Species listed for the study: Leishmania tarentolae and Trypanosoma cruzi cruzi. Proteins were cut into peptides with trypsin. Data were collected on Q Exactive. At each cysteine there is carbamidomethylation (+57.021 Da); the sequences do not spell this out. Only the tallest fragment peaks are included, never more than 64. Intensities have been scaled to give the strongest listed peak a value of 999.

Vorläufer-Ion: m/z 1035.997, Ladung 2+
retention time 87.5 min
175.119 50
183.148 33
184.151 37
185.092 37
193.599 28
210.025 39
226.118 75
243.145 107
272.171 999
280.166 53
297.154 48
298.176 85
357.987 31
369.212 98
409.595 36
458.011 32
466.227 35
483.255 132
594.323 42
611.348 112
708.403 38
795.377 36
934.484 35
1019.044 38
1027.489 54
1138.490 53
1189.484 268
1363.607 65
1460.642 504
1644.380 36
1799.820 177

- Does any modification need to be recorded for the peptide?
  No, none.

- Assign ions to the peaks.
  175.119  y1 +R
272.171  y2 +P
1460.642  y12
185.092  b2 +SP
298.176  b3 +L
369.212  b4 +A
483.255  b5 +N
611.348  b6 +K
708.403  b7 +P
1799.820  b16
280.166  b3-H2O
466.227  b5-NH3
594.323  b6-NH3
1027.489  precursor-NH3++
243.145  internal-NK

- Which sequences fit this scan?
  SPLANKPPEEYGNTWDPR
Posterior probability: 99%
Alternatives: n/a

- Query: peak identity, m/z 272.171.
  The signal at m/z 272.171 is annotated y2: the last 2 residues (PR), charge 1+.

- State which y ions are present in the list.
  y1, y2 and y12.

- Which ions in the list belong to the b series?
  b2, b3, b4, b5, b6, b7 and b16.

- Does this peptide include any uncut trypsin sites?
  None.